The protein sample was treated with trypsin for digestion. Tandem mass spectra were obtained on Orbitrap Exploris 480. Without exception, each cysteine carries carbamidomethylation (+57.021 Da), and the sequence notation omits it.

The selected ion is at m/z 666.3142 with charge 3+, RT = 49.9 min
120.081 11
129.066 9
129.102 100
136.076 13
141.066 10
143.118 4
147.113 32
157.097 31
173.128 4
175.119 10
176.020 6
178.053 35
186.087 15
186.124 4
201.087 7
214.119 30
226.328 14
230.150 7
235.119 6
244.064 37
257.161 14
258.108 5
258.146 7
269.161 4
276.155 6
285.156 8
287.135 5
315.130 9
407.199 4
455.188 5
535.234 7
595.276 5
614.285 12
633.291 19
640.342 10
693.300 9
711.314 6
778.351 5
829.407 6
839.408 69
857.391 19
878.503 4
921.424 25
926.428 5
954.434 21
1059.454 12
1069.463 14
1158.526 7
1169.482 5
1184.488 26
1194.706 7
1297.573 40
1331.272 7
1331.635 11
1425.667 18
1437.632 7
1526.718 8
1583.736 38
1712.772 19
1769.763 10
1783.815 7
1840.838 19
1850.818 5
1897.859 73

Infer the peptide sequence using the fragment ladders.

With a charge of 3+, the precursor at m/z 666.3142 amounts to 1995.921 Da as a neutral molecule.

y series from the C-terminal end, starting value H2O + H+ (19.018):
y1 147.113: +128.095 = K
y2 276.155: +129.042 = E
y3 407.199: +131.044 = M
y(n) 839.408: +432.209 = an unresolved gap
y(n) 954.434: +115.026 = D
y(n) 1069.463: +115.029 = D
y(n) 1184.488: +115.025 = D
y(n) 1297.573: +113.085 = L/I
y(n) 1425.667: +128.094 = K
y(n) 1526.718: +101.051 = T
y(n) 1583.736: +57.018 = G
y(n) 1712.772: +129.036 = E
y(n) 1783.815: +71.043 = A
y(n) 1840.838: +57.023 = G
y(n) 1897.859: +57.021 = G
MH+ exceeds the last y ion by 99.07, corresponding to V

b series | from N-terminus | start H+ (1.007):
b(n) 157.097: +156.090 = a gap (could be R, or G + V, in either order)
b(n) 214.119: +57.022 = G
b(n) 285.156: +71.037 = A
b(n) 1158.526: +873.370 = an unresolved gap
b(n) 1850.818: +692.292 = an unresolved gap
The last b ion falls 128.10 short of MH+ minus water, which corresponds to K

Sequence with mass gaps: VGGAEGTKLDDD[gap 432.209]MEK. Any L could be I.

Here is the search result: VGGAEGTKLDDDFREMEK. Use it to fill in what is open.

The gap of 432.209 is FRE, calculated 432.212.
Peptide mass: 1995.921 Da (calculated).

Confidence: 99%
Peak identities:
129.102,a2
1897.859,y17
839.408,y6
1297.573,y10
1583.736,y13
147.113,y1
157.097,b2
214.119,b3
1184.488,y9
954.434,y7
633.291,y17+++
1840.838,y16
1712.772,y14
1425.667,y11
186.087,internal GGA
1069.463,y8
257.161,a4
614.285,y16+++
120.081,immonium F
129.066,internal GA
315.130,internal GGAE
285.156,b4
1526.718,y12
1783.815,y15
535.234,y8++
230.150,internal TK
1158.526,b12
201.087,internal AE
258.146,y2-H2O
276.155,y2
258.108,internal GAE
1850.818,b17
595.276,y15+++
407.199,y3
186.124,a3